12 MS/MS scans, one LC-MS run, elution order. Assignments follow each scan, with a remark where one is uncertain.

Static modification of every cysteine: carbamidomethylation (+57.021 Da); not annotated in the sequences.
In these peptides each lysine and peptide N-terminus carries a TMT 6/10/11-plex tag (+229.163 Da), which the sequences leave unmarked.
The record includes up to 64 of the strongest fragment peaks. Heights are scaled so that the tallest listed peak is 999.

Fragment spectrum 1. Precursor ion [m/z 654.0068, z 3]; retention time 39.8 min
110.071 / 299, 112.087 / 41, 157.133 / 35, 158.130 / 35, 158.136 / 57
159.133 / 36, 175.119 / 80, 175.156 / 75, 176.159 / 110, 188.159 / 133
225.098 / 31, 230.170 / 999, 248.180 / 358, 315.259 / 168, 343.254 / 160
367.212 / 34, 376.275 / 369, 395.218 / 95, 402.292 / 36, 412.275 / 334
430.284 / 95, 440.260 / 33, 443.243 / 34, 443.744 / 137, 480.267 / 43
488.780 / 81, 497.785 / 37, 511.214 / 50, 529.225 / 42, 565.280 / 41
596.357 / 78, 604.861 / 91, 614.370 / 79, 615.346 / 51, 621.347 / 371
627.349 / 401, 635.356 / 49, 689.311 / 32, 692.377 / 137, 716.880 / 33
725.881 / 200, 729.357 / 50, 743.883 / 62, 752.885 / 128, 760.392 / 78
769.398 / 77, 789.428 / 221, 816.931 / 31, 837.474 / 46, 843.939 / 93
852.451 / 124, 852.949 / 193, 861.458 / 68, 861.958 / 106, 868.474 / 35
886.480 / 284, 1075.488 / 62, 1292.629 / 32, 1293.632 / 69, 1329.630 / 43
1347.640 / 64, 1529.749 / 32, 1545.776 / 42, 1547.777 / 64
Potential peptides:
* ISPSHS[Phospho]RPPGGSDK (low)
* ISPS[Phospho]HSRPPGGSDK (very low)
* IS[Phospho]PSHSRPPGGSDK (very low)
Annotation (best match): imm(H) 110.071 | imm(R-17) 112.087 | internal SH 225.098 | tag ion 230.170 | a1 315.259 | b1 343.254 | b5-18^2 367.212 | y1 376.275 | y6^2 395.218 | a2 402.292 | b2-18 412.275 | b2 430.284 | y7^2 443.744 | b7-98^2 488.780 | internal PPGGSD 511.214 | b4-18 596.357 | b4 614.370 | precursor-98^3 621.347 | y4 635.356 | y5 692.377 | y12-98^2 716.880 | b13-98^2 743.883 | y13-98^2 760.392 | y6 789.428 | y7-18 868.474 | y7 886.480

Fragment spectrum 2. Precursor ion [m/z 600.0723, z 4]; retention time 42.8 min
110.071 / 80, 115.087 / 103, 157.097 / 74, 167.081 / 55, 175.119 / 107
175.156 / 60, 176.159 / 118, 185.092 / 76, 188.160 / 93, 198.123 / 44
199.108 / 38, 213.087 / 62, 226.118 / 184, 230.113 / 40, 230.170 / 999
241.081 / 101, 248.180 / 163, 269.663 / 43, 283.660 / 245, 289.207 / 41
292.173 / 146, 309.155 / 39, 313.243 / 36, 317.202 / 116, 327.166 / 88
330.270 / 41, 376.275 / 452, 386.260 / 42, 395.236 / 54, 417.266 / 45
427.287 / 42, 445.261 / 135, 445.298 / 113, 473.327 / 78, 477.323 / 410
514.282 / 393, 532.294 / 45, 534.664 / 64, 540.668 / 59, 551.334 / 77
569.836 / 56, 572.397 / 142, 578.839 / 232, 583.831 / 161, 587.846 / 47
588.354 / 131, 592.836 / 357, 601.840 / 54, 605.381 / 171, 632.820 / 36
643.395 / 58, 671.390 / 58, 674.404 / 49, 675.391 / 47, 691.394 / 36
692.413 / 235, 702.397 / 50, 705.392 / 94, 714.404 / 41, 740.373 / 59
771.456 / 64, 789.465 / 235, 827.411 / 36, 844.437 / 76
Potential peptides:
* SQS[Phospho]PESKPQTPSQTK (medium)
* SQSPES[Phospho]KPQTPSQTK (very low)
* SQSPESKPQT[Phospho]PSQTK (very low)
Annotation (best match): internal PS-28 157.097 | internal PS-18 167.081 | internal PS 185.092 | internal PQ-28 198.123 | internal TP 199.108 | internal PQ 226.118 | internal QT 230.113 | tag ion 230.170 | a1 289.207 | internal PQT-18 309.155 | b1 317.202 | internal PQT 327.166 | y1 376.275 | y5^2 395.236 | a2 417.266 | internal SK-18 427.287 | b2 445.261 | internal SK 445.298 | y2 477.323 | b3-98 514.282 | y3-17 588.354 | b7-98^2 592.836 | y3 605.381 | b7-18^2 632.820 | internal PESK 671.390 | y4-18 674.404 | y4-17 675.391 | y4 692.413 | b9-98^2 705.392 | b5-98 740.373 | y5-18 771.456 | y5 789.465 | b6-98 827.411

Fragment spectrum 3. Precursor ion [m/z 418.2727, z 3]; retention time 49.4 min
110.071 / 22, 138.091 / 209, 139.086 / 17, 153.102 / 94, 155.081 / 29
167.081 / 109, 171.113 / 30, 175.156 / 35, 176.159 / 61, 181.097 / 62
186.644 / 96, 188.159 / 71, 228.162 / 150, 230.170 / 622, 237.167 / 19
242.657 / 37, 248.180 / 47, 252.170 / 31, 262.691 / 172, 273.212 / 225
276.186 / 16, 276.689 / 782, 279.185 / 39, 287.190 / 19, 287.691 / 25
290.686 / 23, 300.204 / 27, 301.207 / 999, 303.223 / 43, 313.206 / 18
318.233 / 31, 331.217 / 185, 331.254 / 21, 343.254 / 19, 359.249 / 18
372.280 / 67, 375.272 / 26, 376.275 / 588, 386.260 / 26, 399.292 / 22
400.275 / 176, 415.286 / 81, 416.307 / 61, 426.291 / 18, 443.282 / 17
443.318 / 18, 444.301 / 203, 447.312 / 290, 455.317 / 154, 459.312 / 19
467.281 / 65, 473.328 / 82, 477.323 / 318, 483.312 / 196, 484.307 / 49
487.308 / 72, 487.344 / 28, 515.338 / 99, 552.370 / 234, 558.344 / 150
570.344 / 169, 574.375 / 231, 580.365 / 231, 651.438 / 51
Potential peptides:
* AVT[Dehydrated]PVPTK (fairly high)
Annotation: tag ion 230.170 | a1 273.212 | y3^2 287.691 | b1 301.207 | y1-17 359.249 | a2 372.280 | y1 376.275 | b2 400.275 | a3 455.317 | y2-18 459.312 | y2 477.323 | b3 483.312 | a4 552.370 | y3 574.375 | b4 580.365

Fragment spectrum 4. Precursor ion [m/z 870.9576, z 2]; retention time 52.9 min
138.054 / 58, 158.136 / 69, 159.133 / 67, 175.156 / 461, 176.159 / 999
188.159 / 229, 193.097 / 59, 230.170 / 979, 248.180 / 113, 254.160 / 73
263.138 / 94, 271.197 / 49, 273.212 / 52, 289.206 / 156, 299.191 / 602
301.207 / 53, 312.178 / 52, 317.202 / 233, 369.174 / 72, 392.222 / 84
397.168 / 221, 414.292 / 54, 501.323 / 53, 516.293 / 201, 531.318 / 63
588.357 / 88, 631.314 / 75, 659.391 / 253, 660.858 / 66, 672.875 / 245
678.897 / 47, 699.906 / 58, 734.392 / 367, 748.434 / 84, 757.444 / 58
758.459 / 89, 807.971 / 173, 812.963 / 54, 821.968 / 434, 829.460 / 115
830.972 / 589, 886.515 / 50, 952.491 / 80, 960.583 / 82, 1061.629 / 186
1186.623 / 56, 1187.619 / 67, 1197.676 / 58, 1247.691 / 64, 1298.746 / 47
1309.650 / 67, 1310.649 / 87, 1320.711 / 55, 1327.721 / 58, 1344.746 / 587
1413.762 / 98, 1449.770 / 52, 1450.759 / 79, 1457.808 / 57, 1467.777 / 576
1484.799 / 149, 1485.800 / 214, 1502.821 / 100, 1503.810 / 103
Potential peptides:
* S[Phospho]PGETSKPRPF (high)
Annotation: tag ion 230.170 | y2 263.138 | a1 369.174 | b1 397.168 | y4 516.293 | y7^2 531.318 | y10^2 672.875 | precursor-98^2 821.968 | internal PGETSK 829.460 | y6 960.583 | y7 1061.629 | y9 1247.691 | y10-17 1327.721 | y10 1344.746

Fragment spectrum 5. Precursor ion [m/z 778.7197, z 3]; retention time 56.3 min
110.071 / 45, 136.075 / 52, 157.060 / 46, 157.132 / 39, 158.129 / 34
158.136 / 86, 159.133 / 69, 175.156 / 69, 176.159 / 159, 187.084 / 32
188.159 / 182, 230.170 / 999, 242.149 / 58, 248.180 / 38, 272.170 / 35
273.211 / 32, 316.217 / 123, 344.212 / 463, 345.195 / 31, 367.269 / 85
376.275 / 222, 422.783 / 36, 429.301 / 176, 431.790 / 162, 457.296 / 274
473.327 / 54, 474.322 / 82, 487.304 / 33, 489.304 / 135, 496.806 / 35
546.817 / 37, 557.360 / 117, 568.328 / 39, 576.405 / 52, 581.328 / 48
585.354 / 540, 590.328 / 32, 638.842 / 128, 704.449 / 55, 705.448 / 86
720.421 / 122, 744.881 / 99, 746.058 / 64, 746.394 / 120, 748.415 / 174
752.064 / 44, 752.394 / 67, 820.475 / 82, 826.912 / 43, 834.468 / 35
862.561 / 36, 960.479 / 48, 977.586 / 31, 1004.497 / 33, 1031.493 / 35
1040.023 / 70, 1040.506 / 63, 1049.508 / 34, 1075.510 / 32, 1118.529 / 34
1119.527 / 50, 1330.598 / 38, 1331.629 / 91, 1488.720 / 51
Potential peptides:
* NLQYPDDS[Phospho]DDEKK (high)
Annotation: imm(Y) 136.075 | tag ion 230.170 | internal LQ 242.149 | a1 316.217 | b1 344.212 | y2^2 367.269 | y1 376.275 | y3-18^2 422.783 | a2 429.301 | y3^2 431.790 | b2 457.296 | internal EK 487.304 | y4^2 489.304 | y5^2 546.817 | a3 557.360 | b3-17 568.328 | y6-98^2 581.328 | b3 585.354 | y7-98^2 638.842 | a4 720.421 | y9-98^2 744.881 | precursor-98^3 746.058 | precursor-98^3+i 746.394 | b4 748.415

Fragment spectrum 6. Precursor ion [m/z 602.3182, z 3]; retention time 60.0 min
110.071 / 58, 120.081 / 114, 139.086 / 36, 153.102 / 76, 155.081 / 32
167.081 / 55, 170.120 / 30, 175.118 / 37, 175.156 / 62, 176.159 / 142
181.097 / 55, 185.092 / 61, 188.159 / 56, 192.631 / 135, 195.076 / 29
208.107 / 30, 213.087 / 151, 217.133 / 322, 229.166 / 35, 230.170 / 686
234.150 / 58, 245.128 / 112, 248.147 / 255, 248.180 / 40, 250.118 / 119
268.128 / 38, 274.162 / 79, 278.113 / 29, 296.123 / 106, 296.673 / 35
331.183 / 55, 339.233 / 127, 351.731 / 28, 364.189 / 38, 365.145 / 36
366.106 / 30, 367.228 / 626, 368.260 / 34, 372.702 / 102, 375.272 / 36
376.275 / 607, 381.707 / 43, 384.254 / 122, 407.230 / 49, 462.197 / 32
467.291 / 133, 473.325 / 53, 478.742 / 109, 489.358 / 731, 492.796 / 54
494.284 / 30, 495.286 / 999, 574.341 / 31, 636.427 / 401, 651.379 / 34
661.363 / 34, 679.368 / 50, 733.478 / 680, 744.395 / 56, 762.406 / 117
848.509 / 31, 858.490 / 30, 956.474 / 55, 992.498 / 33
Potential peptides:
* HQPST[Phospho]PDPFLK (medium)
* HQPS[Phospho]TPDPFLK (very low)
Annotation (best match): imm(H) 110.071 | imm(F) 120.081 | internal PS-18 167.081 | internal PS 185.092 | internal PD 213.087 | internal PF-28 217.133 | tag ion 230.170 | internal PF 245.128 | b2^2 248.147 | b3^2 296.673 | b4-18^2 331.183 | a1 339.233 | internal PST[Phospho] 366.106 | b1 367.228 | y1 376.275 | b5-98^2 381.707 | a2 467.291 | y2 489.358 | b2 495.286 | y3 636.427 | a4 651.379 | b4-18 661.363 | b4 679.368 | y4 733.478 | b5-98 762.406 | y5 848.509

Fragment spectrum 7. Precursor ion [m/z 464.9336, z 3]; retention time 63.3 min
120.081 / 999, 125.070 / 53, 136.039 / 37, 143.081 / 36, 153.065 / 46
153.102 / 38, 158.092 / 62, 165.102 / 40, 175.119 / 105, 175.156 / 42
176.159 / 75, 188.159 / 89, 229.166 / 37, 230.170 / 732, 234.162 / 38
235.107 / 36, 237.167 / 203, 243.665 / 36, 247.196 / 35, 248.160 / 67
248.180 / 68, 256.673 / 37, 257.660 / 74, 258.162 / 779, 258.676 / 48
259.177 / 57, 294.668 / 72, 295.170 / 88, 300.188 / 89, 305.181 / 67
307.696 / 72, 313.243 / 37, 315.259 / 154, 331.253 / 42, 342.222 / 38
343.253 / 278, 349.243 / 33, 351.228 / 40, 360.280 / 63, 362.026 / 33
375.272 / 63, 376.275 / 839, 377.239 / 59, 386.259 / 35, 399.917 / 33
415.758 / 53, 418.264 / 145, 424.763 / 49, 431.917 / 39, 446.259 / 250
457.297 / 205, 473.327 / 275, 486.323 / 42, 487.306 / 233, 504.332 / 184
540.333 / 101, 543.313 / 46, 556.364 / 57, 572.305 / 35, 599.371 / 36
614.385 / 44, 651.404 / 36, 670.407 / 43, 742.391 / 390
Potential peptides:
* LNT[Dehydrated]SDFQK (low)
* LNTS[Dehydrated]DFQK (very low)
Annotation (best match): imm(F) 120.081 | tag ion 230.170 | a1 315.259 | b1 343.253 | y1 376.275 | b2 457.297 | y2-18 486.323 | y2-17 487.306 | y2 504.332 | b3 540.333 | y3 651.404 | b5 742.391

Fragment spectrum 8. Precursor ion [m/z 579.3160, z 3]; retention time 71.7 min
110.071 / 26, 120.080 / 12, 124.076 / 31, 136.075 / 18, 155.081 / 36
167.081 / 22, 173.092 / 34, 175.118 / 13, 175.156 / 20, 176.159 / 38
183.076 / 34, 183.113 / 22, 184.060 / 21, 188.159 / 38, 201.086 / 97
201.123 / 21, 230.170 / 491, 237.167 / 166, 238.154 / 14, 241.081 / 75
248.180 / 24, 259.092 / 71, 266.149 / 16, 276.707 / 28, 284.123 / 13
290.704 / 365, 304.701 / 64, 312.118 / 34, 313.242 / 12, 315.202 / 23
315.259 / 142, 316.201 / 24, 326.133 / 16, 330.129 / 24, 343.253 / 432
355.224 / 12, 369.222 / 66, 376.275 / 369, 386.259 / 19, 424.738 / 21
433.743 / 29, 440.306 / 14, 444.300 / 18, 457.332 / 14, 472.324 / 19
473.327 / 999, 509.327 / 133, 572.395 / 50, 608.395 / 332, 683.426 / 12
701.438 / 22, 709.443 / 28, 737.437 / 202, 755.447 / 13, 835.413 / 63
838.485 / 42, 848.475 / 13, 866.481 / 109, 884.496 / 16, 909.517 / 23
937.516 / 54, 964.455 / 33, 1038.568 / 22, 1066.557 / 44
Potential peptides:
* LPS[Phospho]VEEAEVPK (high)
Annotation: internal EA-28 173.092 | internal EA-18 183.076 | internal EA 201.086 | tag ion 230.170 | y2^2 237.167 | internal EE-18 241.081 | internal EE 259.092 | internal EEA-18 312.118 | a1 315.259 | internal EEA 330.129 | b1 343.253 | y1 376.275 | b2 440.306 | y2 473.327 | b3-98 509.327 | y3 572.395 | b4-98 608.395 | y4-18 683.426 | y4 701.438 | b5-98 737.437 | y5-17 755.447 | b5 835.413 | b6-98 866.481 | y6-17 884.496 | b7-98 937.516 | b6 964.455 | b8-98 1066.557

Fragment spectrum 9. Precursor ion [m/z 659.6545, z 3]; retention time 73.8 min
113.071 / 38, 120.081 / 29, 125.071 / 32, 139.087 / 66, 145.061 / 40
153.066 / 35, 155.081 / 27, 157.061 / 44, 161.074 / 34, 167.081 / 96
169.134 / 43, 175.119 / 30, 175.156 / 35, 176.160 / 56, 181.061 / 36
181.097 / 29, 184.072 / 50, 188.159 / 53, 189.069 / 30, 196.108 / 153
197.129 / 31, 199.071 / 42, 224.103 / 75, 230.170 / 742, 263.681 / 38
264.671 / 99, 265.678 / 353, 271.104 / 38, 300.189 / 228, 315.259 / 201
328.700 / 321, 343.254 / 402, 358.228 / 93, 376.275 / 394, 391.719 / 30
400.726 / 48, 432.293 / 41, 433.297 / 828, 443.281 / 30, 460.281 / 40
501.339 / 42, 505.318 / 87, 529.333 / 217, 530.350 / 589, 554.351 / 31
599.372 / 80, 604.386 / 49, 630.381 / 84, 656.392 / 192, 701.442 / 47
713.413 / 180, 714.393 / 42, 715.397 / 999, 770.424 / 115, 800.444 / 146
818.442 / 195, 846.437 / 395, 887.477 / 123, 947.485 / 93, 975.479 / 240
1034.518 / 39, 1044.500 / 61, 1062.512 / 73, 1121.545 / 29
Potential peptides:
* IWEGM[Oxidation]ESSGGS[Phospho]PGK at M+1 (medium)
Annotation: internal SG 145.061 | internal PG 155.081 | tag ion 230.170 | y3^2 265.678 | y4-98^2 300.189 | a1 315.259 | y5-98^2 328.700 | b1 343.254 | y1 376.275 | y7-98^2 400.726 | y2 433.297 | a2 501.339 | b2 529.333 | y3 530.350 | y4-98 599.372 | a3 630.381 | y5-98 656.392 | y6-98 713.413 | b4 715.397 | y7-98 800.444 | y8-98 887.477

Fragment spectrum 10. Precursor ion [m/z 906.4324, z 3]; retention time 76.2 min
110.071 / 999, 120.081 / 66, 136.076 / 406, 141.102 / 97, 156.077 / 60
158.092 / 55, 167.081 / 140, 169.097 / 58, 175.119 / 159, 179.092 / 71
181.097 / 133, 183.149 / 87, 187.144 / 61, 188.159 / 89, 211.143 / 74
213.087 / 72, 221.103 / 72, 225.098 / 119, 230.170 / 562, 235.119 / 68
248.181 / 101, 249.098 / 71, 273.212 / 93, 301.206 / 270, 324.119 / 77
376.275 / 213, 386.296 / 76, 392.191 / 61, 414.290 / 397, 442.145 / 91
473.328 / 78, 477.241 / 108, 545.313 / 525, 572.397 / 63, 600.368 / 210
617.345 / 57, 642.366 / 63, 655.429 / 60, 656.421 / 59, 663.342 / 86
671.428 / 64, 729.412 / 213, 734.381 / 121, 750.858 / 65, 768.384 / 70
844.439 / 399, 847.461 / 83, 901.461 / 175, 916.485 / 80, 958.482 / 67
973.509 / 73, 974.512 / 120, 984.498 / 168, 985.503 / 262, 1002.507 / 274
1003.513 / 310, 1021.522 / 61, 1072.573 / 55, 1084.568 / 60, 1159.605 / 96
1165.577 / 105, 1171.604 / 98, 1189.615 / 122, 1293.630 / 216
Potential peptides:
* ALWEN[Deamidated]GT[Phospho]YQHSVSSLASVSSQR (fairly high)
Annotation: imm(H) 110.071 | imm(Y) 136.076 | y1-17 158.092 | y1 175.119 | internal HS 225.098 | tag ion 230.170 | a1 273.212 | b1 301.206 | a2 386.296 | b2 414.290 | y4 477.241 | b3 600.368 | y6 663.342 | b4 729.412 | y7 734.381 | b5 844.439 | y8 847.461 | b6 901.461 | y9-18 916.485 | b7-98 984.498 | y10-18 1003.513 | y10 1021.522 | y12-18 1189.615

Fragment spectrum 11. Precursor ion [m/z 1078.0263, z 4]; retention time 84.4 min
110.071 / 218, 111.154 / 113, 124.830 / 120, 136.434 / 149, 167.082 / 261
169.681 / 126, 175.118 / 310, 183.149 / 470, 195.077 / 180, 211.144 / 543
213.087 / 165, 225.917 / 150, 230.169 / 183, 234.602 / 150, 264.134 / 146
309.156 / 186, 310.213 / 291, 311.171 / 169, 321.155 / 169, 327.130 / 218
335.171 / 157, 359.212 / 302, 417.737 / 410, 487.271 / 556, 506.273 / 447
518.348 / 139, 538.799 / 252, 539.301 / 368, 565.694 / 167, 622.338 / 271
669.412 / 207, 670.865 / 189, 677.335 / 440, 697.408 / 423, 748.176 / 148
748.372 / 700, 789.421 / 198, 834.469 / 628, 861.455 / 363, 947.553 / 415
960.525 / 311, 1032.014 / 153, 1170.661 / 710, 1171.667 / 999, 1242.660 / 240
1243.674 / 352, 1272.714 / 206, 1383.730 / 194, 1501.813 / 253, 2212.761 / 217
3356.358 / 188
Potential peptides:
* EQPLHLEPS[Phospho]PPASPTQSPDNLTCTETPLVIAGNPAYR at M+2 (very low)
* EQPLHLEPSPPAS[Phospho]PTQSPDNLTCTETPLVIAGNPAYR at M+2 (very low)
* EQPLHLEPSPPASPTQS[Phospho]PDNLTCTETPLVIAGNPAYR at M+2 (very low)
* EQPLHLEPS[Phospho]PPASPTQSPDN[Deamidated]LTCTETPLVIAGNPAYR at M+1 (very low)
Annotation (best match): imm(H) 110.071 | y1 175.118 | internal PL-28 183.149 | internal PL 211.144 | internal PD 213.087 | tag ion 230.169 | internal PLV 310.213 | y2-17 321.155 | internal PDN 327.130 | b1 359.212 | b5^2 417.737 | b2 487.271 | y4 506.273 | b7^2 538.799 | b7^2+i 539.301 | a4 669.412 | y6 677.335 | b4 697.408 | y7 748.372 | b5 834.469 | y8 861.455 | b6 947.553 | y9 960.525 | y11 1170.661 | y11+i 1171.667 | b9-98 1242.660 | b9-98+i 1243.674 | y13-17 1383.730 | y14 1501.813

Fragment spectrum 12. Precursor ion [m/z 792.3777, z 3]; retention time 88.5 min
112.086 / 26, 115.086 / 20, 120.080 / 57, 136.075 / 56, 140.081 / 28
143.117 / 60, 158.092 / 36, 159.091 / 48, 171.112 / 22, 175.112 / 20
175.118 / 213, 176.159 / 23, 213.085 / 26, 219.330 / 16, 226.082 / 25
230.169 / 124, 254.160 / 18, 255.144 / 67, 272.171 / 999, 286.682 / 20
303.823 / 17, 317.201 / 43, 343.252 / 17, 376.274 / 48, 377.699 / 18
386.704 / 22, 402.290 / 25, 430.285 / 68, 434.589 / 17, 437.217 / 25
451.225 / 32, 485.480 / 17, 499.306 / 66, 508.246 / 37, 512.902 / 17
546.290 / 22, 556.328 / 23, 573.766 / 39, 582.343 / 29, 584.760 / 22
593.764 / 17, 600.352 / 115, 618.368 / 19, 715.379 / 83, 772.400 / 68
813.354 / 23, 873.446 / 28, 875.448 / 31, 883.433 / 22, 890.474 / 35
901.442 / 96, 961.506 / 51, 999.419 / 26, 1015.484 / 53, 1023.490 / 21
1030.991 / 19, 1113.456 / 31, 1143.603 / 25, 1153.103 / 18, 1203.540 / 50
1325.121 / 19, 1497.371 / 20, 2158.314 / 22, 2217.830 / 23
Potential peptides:
* SLS[Phospho]TN[Deamidated]GENMGLAVQYLDPR (fairly high)
Annotation: imm(R-17) 112.086 | imm(Y) 136.075 | internal GL-28 143.117 | y1-17 158.092 | internal GL 171.112 | y1 175.118 | internal DP 213.085 | tag ion 230.169 | y2-18 254.160 | y2-17 255.144 | y2 272.171 | b1 317.201 | a2 402.290 | b2 430.285 | b3-98 499.306 | b4-98 600.352 | b5-98 715.379 | b6-98 772.400 | b5 813.354 | y7-17 873.446 | y7 890.474 | b7-98 901.442 | y8 961.506 | b7 999.419 | b8-98 1015.484 | b8 1113.456 | b10-98 1203.540

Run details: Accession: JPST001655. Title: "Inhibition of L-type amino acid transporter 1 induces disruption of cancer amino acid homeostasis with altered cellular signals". The material is from Homo sapiens. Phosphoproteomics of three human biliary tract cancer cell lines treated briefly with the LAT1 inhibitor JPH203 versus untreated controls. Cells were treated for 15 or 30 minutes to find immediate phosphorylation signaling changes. Sample details: material: biliary tract cancer cells; strain: KKU-213; time: 30 min; extract: Fe(III)-IMAC phosphopeptide enrichment. Cleaved with trypsin. Acquired on Q Exactive.